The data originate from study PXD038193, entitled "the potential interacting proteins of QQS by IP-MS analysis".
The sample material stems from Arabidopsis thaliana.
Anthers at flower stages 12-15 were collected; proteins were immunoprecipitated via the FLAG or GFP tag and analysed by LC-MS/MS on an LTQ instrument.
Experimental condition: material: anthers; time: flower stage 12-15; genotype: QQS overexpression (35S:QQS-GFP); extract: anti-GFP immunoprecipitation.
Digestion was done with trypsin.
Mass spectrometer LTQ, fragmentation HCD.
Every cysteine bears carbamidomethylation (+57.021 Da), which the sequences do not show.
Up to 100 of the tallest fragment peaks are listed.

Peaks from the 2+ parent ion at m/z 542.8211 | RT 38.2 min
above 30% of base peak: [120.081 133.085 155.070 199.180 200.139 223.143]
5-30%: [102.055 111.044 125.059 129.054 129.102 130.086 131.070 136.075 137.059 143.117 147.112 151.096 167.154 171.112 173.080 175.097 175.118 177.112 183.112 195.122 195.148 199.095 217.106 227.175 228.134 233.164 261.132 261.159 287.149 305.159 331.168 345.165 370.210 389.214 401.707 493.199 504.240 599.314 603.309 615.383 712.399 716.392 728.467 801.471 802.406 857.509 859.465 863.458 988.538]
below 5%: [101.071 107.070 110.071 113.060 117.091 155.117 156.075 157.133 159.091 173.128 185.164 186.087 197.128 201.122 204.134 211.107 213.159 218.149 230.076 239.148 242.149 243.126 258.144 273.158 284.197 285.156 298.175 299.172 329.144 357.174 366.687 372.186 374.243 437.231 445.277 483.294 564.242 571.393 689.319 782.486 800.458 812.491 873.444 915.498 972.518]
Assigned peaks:
  147.112 y1 +K
  218.149 y2 +A
  445.277 y4 +NL
  615.383 y6 +AV
  728.467 y7 +L
  857.509 y8 +E
  228.134 b2 +NL
  357.174 b3 +E
  129.102 y1-H2O
  130.086 y1-NH3
  201.122 y2-NH3
  211.107 b2-NH3
  200.139 a2
  102.055 imm(E)
What it could be: {"NLELAVNLAK": "good, 85%"}
Modifications: none
Chemical formula: C48H85N13O15
Theoretical neutral mass: 1083.6288 Da
Precursor mass error: -1.1 ppm
Bonds covered: 6 of 9
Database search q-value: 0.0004
Precursor neutral mass: 1083.628 Da